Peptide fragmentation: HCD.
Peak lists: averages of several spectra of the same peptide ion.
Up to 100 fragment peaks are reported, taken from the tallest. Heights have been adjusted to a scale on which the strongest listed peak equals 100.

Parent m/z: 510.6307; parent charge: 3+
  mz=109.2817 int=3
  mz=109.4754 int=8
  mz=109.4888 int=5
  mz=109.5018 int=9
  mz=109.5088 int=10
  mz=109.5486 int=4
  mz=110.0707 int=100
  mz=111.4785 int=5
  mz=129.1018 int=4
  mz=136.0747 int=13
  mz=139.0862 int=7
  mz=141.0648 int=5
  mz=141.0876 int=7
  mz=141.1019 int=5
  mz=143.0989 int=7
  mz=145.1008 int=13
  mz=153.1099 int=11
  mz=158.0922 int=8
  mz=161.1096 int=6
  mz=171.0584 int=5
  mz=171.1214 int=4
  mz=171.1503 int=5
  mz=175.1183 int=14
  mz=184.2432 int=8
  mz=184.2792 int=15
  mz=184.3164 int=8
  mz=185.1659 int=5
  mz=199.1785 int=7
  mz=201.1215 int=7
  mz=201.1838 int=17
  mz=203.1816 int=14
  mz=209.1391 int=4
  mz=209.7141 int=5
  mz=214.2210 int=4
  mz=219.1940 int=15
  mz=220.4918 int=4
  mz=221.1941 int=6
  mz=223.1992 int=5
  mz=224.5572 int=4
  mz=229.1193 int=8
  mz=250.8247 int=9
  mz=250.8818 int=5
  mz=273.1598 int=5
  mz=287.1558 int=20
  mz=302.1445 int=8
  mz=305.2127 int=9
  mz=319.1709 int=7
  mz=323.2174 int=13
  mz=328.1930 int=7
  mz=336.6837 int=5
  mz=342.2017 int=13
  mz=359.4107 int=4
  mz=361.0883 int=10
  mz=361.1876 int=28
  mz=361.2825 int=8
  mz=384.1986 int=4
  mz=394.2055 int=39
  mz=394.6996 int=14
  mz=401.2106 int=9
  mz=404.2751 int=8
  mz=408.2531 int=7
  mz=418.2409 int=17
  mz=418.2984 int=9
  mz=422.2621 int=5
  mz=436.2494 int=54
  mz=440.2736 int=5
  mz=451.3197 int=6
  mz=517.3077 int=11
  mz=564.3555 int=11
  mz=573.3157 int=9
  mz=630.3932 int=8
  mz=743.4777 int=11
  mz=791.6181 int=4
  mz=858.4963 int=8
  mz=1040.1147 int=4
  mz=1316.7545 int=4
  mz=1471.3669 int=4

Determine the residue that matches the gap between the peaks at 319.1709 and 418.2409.
Gap 99.0700: valine (V), residue mass 99.0684.

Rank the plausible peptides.
(+304.21)-MHVDLLVVGSR - 0.99

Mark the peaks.
immonium H 110.0707; y1-NH3 158.0922; y1 175.1183; int DL-CO 201.1215; int DL 229.1193; b2(2+) 287.1558; y3-NH3 302.1445; tag ion 305.2127; y3 319.1709; b3(2+) 336.6837; int DLL 342.2017; b4(2+) 394.2055; y4-NH3 401.2106; a1 408.2531; y4 418.2409; b1 436.2494; y5 517.3077; b2 573.3157; y6 630.3932; y7 743.4777; y8 858.4963

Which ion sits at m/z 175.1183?
The m/z 175.1183 peak is y1, meaning the last residue (R), charge 1+.

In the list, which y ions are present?
y1, y3, y4, y5, y6, y7 and y8.

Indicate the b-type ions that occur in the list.
b1, b2, b3 and b4.